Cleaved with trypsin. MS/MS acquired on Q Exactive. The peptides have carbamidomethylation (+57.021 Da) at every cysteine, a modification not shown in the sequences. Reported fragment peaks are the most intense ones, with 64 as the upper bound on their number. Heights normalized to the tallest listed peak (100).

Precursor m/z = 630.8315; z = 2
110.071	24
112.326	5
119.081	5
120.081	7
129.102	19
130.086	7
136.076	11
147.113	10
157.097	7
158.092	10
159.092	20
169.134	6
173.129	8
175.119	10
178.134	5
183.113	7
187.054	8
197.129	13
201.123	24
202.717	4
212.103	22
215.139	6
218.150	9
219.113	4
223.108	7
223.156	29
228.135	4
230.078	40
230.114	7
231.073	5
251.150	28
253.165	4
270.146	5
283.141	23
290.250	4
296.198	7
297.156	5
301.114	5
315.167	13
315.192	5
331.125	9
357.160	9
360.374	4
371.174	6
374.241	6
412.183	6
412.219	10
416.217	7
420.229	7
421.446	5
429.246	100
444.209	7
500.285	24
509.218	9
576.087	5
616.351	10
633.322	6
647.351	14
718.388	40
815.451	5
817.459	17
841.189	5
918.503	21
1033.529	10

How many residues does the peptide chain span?
13 residues long.

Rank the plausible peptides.
GGDITVAFAPNAK
Certainty: 0.99

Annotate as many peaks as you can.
{"147.113": "y1", "218.150": "y2", "429.246": "y4", "500.285": "y5", "647.351": "y6", "718.388": "y7", "817.459": "y8", "918.503": "y9", "230.078": "b3", "444.209": "b5", "129.102": "y1-H2O", "130.086": "y1-NH3", "201.123": "y2-NH3", "315.167": "y3-NH3", "412.219": "y4-NH3", "416.217": "a5", "197.129": "internal-IT-H2O", "212.103": "internal-PN", "215.139": "internal-IT", "219.113": "internal-AF", "283.141": "internal-APN", "120.081": "F immonium"}

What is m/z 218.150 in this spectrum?
Assignment for m/z 218.150: y2, i.e. the last 2 residues (AK), charge 1+.

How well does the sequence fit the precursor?
A theoretical m/z of 630.8328 puts the error at -2.0 ppm.

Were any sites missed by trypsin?
No, none.